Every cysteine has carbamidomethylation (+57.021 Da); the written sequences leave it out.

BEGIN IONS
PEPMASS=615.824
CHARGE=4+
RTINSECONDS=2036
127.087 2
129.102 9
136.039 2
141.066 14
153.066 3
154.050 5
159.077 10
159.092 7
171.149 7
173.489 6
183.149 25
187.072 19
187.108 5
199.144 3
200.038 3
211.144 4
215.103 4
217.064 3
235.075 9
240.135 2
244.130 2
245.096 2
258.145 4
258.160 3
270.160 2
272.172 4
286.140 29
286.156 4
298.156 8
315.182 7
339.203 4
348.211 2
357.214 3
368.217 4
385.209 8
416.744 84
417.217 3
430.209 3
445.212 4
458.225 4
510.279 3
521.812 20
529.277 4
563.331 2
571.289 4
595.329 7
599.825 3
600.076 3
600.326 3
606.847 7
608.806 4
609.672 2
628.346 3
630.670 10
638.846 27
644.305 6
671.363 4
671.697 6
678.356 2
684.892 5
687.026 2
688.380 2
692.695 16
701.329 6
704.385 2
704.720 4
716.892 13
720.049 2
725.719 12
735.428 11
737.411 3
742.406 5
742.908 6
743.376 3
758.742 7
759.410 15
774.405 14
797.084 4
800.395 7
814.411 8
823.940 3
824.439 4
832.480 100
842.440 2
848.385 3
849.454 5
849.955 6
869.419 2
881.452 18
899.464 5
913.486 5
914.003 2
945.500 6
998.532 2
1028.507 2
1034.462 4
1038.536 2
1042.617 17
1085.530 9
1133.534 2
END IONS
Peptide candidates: {"ADVVWKDVDGVSM[Oxidation]PIPPKTHPR": "99%"}
PTMs: oxidation on M13
Elemental formula: C110H174N30O32S
Theoretical neutral mass: 2459.2631 Da
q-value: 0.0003
Neutral mass: 2459.267 Da
Order taken from the database: P14-I15, P17-K18, T19-H20, P21-R22
What each peak is:
- 832.480: y7
- 416.744: y7++
- 286.140: b3
- 638.846: y11++
- 183.149: internal-PI-CO
- 521.812: y9++
- 187.072: b2
- 881.452: y16++
- 1042.617: y9
- 692.695: y18+++
- 774.405: y14++
- 716.892: y13++
- 725.719: y19+++
- 735.428: y6
- 630.670: y17+++
- 159.077: a2
- 235.075: internal-SM[Oxidation]
- 1085.530: b10
- 814.411: b7
- 385.209: b4
- 758.742: y20+++
- 159.092: Imm-W
- 171.149: internal-VV-CO
- 606.847: y11-CH4SO++
- 595.329: y10++
- 315.182: internal-WK
- 849.955: y16-CH4SO++ M+1
- 945.500: y17++
- 742.908: y14-CH4SO++ M+1
- 701.329: b13-NH3++
- 913.486: b8
- 684.892: y13-CH4SO++
- 849.454: y16-CH4SO++
- 742.406: y14-CH4SO++
- 187.108: internal-VS
- 529.277: internal-VWKD
- 272.172: y2
- 211.144: internal-PI
- 368.217: y6++
- 286.156: internal-VW
- 797.084: y21+++
- 445.212: internal-SM[Oxidation]PI
- 824.439: y15++ M+1
- 258.145: a3
- 215.103: internal-DV
- 571.289: b5
- 458.225: internal-KDVD
- 199.144: internal-VV
- 600.326: precursor-CH4SO++++ M+2
- 599.825: precursor-CH4SO++++
- 430.209: internal-WKD
- 823.940: y15++
- 510.279: y4
- 258.160: internal-VW-CO
- 357.214: a4
- 217.064: internal-SM[Oxidation]-H2O
- 600.076: precursor-CH4SO++++ M+1
- 688.380: y12++
- 1028.507: b9
- 563.331: y10-CH4SO++
- 244.130: internal-KD
- 1038.536: y18++
- 348.211: y9+++
- 245.096: internal-M[Oxidation]P

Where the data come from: Protease used: trypsin. Which instrument and fragmentation? Orbitrap Fusion and HCD.